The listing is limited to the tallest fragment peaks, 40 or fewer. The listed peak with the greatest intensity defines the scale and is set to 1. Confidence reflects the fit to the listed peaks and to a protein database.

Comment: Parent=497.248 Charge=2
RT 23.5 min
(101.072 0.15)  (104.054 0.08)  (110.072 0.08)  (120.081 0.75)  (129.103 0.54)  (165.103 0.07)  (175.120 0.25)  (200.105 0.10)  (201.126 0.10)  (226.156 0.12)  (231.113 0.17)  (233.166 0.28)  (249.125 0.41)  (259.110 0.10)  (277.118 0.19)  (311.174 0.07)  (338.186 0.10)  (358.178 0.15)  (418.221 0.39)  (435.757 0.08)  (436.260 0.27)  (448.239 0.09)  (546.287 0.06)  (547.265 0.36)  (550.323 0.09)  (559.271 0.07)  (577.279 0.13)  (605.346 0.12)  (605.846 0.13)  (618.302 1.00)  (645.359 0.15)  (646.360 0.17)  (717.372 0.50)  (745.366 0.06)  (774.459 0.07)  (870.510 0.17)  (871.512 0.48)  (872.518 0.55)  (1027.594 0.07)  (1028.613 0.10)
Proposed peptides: {"EFVAEGWR": "99%"}
Mods: none
Elemental formula: C46H64N12O13
Backbone bonds with an ion: 5 of 7
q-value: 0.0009
Source protein: 50S ribosomal protein L30e-like (DEACI_0605, A0A8S0W6L9)
Protein positions: 27-34
Species: Acididesulfobacillus acetoxydans
Neutral mass: 992.481 Da
Order not shown by the fragments: E1-F2, G6-W7
Assignments:
(101.072 0.15) [unknown]  (104.054 0.08) [unknown]  (110.072 0.08) [unknown]  (120.081 0.75) [imm F]  (129.103 0.54) [unknown]  (165.103 0.07) [unknown]  (175.120 0.25) [y1]  (200.105 0.10) [unknown]  (201.126 0.10) [unknown]  (226.156 0.12) [unknown]  (231.113 0.17) [unknown]  (233.166 0.28) [unknown]  (249.125 0.41) [a2]  (259.110 0.10) [b2-H2O]  (277.118 0.19) [b2]  (311.174 0.07) [unknown]  (338.186 0.10) [unknown]  (358.178 0.15) [b3-H2O]  (418.221 0.39) [y3]  (435.757 0.08) [unknown]  (436.260 0.27) [unknown]  (448.239 0.09) [unknown]  (546.287 0.06) [unknown]  (547.265 0.36) [y4]  (550.323 0.09) [unknown]  (559.271 0.07) [unknown]  (577.279 0.13) [unknown]  (605.346 0.12) [unknown]  (605.846 0.13) [unknown]  (618.302 1.00) [y5]  (645.359 0.15) [unknown]  (646.360 0.17) [unknown]  (717.372 0.50) [y6]  (745.366 0.06) [unknown]  (774.459 0.07) [unknown]  (870.510 0.17) [unknown]  (871.512 0.48) [unknown]  (872.518 0.55) [unknown]  (1027.594 0.07) [unknown]  (1028.613 0.10) [unknown]

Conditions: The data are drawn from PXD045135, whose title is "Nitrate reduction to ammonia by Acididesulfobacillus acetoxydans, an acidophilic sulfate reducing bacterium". The sample comes from Acididesulfobacillus acetoxydans. Recorded for this sample: strain: DSM 29876; material: cells; medium: anoxic basal medium with glycerol and yeast extract; time: mid-exponential phase; treatment: sulfate as electron acceptor (20 mM sulfate). enzyme=trypsin. Fragmentation was carried out by HCD, with Orbitrap Exploris 480 as the instrument.